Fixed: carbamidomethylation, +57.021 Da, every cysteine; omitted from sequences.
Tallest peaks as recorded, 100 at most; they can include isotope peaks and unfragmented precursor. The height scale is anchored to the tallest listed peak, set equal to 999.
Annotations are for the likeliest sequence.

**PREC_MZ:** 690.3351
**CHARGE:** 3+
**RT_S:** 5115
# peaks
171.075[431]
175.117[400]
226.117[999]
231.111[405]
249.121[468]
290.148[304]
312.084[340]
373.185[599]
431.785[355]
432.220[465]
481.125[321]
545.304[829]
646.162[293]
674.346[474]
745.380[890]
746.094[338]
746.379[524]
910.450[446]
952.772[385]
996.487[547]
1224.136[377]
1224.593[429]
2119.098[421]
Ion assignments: 175.117 is y(1) +R, 432.220 is y(3) +QE, 545.304 is y(4) +L, 674.346 is y(5) +E, 745.380 is y(6) +A, 1224.593 is y(10), 249.121 is a(2), 373.185 is internal FPQ, 746.379 is y(6) iso1
Putative peptide: EFPQFPVTQSYAELQER
Certainty: high, 90%
Modified residues: none
Elemental formula: C94H137N23O30
Theoretical neutral mass: 2067.9902 Da
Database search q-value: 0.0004
From protein: phosphoserine phosphatase (thrH, A0A0K2GIK2)
Observed mass: 2067.983 Da
Residues the ladder does not order: E1-V7, T8-Y11, Q15-E16

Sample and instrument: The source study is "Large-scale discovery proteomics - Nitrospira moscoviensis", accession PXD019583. Source organism: Nitrospira moscoviensis. Recorded for this sample: run type: fraction series; strain: M-1; genome: NZ_CP011801.1; material: cells; medium: NOB mineral salts medium with nitrite; setting: membrane bioreactor, steady state; extract: soluble protein fraction, high pH reversed-phase fractionated; fraction: high pH fraction 5. Proteins were cut into peptides with trypsin. Measured on Q Exactive.